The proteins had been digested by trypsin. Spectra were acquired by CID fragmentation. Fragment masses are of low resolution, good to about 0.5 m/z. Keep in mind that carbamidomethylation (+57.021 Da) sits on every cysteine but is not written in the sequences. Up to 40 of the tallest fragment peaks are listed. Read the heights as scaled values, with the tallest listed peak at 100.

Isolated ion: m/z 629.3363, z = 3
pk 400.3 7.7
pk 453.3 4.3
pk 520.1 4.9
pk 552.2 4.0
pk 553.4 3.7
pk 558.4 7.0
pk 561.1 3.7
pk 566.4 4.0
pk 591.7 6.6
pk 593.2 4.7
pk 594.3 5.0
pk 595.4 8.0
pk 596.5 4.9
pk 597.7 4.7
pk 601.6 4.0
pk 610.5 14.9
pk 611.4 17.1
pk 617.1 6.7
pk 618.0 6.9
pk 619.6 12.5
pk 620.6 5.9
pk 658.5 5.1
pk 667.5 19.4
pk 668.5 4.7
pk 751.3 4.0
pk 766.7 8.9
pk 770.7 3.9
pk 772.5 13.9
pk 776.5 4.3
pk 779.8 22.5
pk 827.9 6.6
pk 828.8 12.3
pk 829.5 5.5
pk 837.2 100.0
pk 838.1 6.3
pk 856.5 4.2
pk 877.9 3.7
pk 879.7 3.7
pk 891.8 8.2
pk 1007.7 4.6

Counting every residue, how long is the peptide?
Length: 16 residues.

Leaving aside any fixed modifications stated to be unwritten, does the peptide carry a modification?
Modifications to report: none.

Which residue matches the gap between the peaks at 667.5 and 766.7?
For a gap of 99.2, the match is valine (V), with residue mass 99.1.

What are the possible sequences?
NVDGTTYKKLVTLYDR
Certainty: 0.99

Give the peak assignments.
  837.2 y14++
  779.8 y13++
  667.5 y5
  610.5 b11++
  766.7 y6
  668.5 y5 isotope
  453.3 y3
  856.5 b15++
  566.4 y4
  751.3 b7

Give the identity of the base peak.
m/z 837.2 represents y14++, namely the last 14 residues (DGTTYKKLVTLYDR), charge 2+.

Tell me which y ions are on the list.
y3, y4, y5, y6, y13 and y14.

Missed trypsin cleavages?
Missed cleavage count: 2; located after K8 and K9.